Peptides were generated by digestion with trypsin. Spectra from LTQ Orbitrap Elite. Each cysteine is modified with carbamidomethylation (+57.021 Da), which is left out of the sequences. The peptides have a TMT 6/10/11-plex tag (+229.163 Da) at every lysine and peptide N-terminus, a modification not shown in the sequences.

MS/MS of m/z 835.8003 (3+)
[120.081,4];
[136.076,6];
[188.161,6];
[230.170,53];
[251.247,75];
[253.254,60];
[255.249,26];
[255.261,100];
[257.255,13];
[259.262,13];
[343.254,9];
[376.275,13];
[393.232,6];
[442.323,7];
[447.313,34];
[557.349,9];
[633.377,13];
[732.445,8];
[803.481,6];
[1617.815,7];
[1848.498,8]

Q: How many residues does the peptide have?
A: 16 residues long.

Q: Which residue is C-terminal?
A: Lysine (K).

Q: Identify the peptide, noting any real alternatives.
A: {"LVDKECQEELAVADAK": "secure, 99%"}

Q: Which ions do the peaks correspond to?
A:
376.275	y1+
447.313	y2+
633.377	y4+
732.445	y5+
803.481	y6+
343.254	b1+
442.323	b2+
557.349	b3+
230.170	whole tag